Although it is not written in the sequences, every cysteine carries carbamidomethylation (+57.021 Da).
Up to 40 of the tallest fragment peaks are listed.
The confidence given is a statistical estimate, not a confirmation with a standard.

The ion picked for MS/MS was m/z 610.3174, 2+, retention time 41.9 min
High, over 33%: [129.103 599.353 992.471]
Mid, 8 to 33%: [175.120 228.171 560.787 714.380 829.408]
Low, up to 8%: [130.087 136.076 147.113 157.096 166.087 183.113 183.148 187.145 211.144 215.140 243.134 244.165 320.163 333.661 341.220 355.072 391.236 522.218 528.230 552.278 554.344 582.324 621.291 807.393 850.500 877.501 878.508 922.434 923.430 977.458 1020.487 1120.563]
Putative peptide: VKYDDPVVER
Certainty: good, 90%
Mods: none; Elemental formula: C54H86N14O18; Monoisotopic mass: 1218.6245 Da; Precursor mass error: -3.4 ppm; Protein match: Microsomal glutathione S-transferase 1 (A0A8R2QXT0); Residues: 56-65; Protein's organism: Bombyx mori; Observed mass: 1218.620 Da; Order not shown by the fragments: P6-E9
Ions assigned: {"136.076": "Imm-Y", "175.120": "y1", "211.144": "b2-NH3", "228.171": "b2", "391.236": "b3", "522.218": "KYDD internal", "552.278": "y9-NH3^2", "560.787": "y9^2", "582.324": "y5-NH3", "599.353": "y5", "621.291": "b5", "714.380": "y6", "829.408": "y7", "992.471": "y8", "1120.563": "y9"}

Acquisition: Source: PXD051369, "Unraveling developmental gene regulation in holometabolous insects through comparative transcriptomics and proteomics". Origin (species): Bombyx mori. Cleaved with trypsin. Run on Orbitrap Exploris 480, fragmented with HCD.